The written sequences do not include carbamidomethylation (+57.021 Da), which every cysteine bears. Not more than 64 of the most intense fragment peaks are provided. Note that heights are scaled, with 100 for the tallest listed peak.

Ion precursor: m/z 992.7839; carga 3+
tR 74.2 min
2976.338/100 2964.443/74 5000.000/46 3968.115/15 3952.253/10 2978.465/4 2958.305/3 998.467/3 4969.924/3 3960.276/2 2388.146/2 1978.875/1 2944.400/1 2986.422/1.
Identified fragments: y8 = 998.47 | b17 = 1978.88 | parent = 2976.34
Possible identities:
- DMDRPQVGIVSMWYEGNPCNMHLAR | 60%
Observed mass: 2975.330 Da

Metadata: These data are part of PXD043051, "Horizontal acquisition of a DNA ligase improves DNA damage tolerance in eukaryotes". Organism: Adineta vaga. Sample conditions: material: whole animal soluble protein extract. Protease used: trypsin. Which instrument? timsTOF Pro.